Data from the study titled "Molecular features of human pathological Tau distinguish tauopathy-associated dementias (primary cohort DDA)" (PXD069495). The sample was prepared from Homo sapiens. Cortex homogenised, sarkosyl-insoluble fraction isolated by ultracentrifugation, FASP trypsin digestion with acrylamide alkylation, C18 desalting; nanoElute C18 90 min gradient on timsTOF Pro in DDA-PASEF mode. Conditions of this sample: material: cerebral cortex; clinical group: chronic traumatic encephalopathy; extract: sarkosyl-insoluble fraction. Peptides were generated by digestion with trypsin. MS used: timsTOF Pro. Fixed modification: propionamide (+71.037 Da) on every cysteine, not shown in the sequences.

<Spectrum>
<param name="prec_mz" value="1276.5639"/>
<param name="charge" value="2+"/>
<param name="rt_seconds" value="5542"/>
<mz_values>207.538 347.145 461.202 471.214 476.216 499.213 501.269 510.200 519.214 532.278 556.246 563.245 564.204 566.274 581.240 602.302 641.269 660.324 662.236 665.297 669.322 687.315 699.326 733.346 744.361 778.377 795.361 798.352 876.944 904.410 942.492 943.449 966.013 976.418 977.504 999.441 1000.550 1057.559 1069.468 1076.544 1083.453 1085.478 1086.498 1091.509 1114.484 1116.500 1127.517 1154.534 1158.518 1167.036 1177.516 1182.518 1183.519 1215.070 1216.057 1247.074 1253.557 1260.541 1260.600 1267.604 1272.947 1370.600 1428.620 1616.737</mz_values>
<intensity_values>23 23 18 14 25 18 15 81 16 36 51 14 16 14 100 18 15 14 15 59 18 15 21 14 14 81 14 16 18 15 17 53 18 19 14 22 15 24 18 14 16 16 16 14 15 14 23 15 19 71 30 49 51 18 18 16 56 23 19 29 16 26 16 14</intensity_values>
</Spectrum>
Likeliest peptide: TCAYAPSGNFVACGGLDNICSIY, 90%
Mods: only the fixed ones
Formula: C110H166N28O36S3
Intensity explained: 28%
Bond coverage: 8 of 22
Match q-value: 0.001
Source protein: Guanine nucleotide-binding protein G(I)/G(S)/G(T) subunit beta-2 (GNB2, P62879)
Location: 102-124
Taxon: Homo sapiens
Neutral mass: 2551.113 Da
Stretches of unproven order: T1-Y4, P6-N9, C13-N18, C20-Y23
Peak annotations: 556.246 (y4), 669.322 (y5), 1370.600 (y12), 1616.737 (y14), 510.200 (b4), 581.240 (b5), 1083.453 (b10), 1182.518 (b11), 1253.557 (b12), 1183.519 (b11 M+1)